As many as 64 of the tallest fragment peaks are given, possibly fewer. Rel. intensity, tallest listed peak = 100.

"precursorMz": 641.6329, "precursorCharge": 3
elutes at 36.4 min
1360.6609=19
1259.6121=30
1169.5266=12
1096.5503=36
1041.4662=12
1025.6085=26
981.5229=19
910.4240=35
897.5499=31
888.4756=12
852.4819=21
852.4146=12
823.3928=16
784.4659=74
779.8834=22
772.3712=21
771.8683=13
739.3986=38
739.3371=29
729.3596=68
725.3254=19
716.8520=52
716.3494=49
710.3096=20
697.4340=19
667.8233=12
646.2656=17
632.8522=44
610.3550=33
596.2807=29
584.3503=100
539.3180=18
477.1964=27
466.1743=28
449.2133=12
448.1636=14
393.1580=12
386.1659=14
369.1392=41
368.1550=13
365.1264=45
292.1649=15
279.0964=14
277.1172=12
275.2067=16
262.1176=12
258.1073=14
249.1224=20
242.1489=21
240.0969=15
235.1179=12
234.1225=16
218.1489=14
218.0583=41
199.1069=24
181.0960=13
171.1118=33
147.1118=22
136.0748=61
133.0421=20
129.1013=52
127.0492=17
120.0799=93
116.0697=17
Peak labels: y1 +K 147.1118, y2 +K 275.2067, y4 +TY 539.3180, y5 +A 610.3550, y6 +E 739.3986, y7 +L 852.4819, y8 +E 981.5229, y9 +D 1096.5503, y10 +Y 1259.6121, y11 +T 1360.6609, y12^2+ +P 729.3596, y13^2+ +T 779.8834, b2 +C[+57.0215]G 218.0583, b3 +F 365.1264, b4 +T 466.1743, y1-H2O 129.1013, b4-H2O 448.1636, b6-H2O 646.2656, a1 133.0421, internal-PTYD 477.1964, immonium F 120.0799, immonium Y 136.0748
ID: C[+57.0215]GFTPTYDELEATYKK
Probability: 0.99
Mods: carbamidomethylation on C1
Calculated monoisotopic mass: 1921.8768 Da
Precursor error: +0.0 ppm
Explained intensity: 43%
Backbone bonds with an ion: 13 of 15
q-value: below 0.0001
Likely interfering peptide: IGAMSLEAYDGR, charge 2, m/z 641.81; its peaks: b2 171.1118, b3 242.1489, y6 710.3096, y7 823.3928, y8 910.4240, y9 1041.4662, y11 1169.5266

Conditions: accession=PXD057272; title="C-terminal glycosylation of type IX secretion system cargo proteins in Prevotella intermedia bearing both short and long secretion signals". The sample material stems from Prevotella intermedia ATCC 25611 = DSM 20706. Conditions of this sample: strain: ATCC 25611; medium: brain-heart infusion and tryptic soy broth with hemin, vitamin K and cysteine; time: 24 h growth. The digesting enzyme was trypsin. Spectra from Orbitrap Fusion Lumos.